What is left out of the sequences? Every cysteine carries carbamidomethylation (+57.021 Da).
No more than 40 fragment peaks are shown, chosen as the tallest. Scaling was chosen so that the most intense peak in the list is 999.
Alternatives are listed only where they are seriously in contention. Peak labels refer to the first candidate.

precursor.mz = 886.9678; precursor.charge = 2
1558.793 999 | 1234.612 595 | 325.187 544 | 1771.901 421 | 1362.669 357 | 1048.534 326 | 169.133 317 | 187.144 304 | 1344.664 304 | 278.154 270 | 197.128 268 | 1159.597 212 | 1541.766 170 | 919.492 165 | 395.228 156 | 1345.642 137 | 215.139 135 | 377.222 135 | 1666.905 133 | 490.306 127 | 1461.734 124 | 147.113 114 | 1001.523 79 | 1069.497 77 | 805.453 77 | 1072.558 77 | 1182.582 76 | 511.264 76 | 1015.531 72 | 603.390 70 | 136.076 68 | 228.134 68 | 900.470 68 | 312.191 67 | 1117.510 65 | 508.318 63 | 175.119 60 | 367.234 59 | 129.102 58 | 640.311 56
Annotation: 129.102 (y1-H2O); 147.113 (y1); 187.144 (a2); 197.128 (b2-H2O); 215.139 (b2); 228.134 (internal VQ); 278.154 (y2); 312.191 (b3); 325.187 (internal PVQ); 377.222 (y3); 490.306 (y4); 511.264 (internal PVQW); 603.390 (y5); 640.311 (internal PVQWE); 805.453 (y7); 919.492 (y8); 1048.534 (y9); 1234.612 (y10); 1344.664 (y11-H2O); 1345.642 (y11-NH3); 1362.669 (y11); 1461.734 (y12); 1541.766 (y13-NH3); 1558.793 (y13)
Rank 1: TLPVQWENSDILVMK (near certain)
Modified residues: none
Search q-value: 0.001
Residues the ladder does not order: T1-L2, S9-D10

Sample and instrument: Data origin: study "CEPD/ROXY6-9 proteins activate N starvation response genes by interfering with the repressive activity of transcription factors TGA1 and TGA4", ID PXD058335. The biological source of the sample is Arabidopsis thaliana. Sample details: strain: Col-0; material: root; treatment: biotin 150 µM, 1 h; extract: streptavidin pull-down of biotinylated proteins. The protease here was trypsin. The measurements were made on Q Exactive HF. Fragment peaks have been charge-reduced to 1+ wherever their charge could be determined.